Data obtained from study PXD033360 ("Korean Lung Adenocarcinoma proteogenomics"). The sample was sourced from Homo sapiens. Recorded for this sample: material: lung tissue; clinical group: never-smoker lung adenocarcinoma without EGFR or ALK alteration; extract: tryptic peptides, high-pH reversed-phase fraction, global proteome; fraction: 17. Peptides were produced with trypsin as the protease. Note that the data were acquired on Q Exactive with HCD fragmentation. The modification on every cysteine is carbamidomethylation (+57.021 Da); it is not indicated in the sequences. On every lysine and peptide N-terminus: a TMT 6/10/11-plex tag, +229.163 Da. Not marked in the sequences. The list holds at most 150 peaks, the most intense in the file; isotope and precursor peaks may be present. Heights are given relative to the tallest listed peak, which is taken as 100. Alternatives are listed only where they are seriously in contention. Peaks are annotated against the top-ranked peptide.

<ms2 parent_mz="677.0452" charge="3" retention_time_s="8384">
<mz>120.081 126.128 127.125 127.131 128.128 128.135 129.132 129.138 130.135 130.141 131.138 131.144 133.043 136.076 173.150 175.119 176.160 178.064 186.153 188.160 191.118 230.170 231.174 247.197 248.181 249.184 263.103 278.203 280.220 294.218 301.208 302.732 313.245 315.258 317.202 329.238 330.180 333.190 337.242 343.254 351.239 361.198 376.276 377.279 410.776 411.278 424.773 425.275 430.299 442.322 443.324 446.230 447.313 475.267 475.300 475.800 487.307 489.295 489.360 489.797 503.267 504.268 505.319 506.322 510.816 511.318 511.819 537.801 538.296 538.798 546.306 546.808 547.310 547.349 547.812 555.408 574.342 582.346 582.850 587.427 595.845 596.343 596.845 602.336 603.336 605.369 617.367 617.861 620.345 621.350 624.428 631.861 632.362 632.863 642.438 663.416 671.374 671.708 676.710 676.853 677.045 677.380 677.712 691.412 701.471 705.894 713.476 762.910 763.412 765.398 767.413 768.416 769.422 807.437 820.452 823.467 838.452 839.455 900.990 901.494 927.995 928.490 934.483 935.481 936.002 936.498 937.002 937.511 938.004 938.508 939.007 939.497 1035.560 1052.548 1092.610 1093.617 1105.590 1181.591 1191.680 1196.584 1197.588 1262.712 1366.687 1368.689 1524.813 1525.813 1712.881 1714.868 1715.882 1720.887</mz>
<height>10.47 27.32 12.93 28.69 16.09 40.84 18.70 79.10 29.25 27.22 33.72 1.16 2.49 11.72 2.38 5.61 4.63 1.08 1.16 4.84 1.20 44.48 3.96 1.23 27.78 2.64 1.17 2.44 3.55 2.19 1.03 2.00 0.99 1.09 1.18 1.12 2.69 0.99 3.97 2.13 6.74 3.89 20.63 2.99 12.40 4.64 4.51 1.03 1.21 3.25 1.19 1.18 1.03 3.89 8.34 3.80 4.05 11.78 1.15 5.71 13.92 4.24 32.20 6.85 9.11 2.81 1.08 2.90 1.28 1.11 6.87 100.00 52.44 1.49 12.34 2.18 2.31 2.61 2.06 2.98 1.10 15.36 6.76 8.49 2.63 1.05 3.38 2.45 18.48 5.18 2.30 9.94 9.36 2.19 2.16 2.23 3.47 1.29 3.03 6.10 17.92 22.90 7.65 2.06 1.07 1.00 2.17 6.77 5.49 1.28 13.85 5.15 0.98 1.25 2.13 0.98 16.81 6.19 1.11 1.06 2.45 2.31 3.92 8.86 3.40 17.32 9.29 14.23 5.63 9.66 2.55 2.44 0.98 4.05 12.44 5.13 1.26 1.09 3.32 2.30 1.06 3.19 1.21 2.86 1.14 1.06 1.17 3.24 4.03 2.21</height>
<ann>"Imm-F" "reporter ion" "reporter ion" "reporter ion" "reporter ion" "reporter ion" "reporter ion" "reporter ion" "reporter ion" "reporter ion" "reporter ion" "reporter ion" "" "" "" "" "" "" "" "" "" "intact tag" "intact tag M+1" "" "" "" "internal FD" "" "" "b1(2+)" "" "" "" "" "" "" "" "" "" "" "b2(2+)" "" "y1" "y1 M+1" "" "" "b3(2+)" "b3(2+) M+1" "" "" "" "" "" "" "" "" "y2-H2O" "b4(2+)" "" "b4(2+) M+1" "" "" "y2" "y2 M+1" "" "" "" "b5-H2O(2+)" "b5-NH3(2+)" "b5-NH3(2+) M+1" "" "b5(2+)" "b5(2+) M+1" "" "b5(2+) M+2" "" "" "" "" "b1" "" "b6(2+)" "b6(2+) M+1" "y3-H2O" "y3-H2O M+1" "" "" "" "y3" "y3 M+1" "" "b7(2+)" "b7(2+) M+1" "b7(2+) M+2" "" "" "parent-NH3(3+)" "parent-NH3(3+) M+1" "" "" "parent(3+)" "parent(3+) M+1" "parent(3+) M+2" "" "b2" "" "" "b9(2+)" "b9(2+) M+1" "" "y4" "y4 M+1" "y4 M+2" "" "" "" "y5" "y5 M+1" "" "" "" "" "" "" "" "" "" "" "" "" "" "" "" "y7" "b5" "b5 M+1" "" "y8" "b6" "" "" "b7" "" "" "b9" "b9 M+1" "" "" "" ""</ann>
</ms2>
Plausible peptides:
- KNFEDVAFDEK [0.99]
Modified residues: only the fixed ones
Monoisotopic mass: 2028.1136 Da
Share of listed intensity explained: 73%
Protein match: Protein disulfide-isomerase (P4HB, P07237)
Protein positions: 375-385
Measured neutral mass: 2028.114 Da
Peptide ends: one end was not made by the enzyme
Residues the ladder does not order: none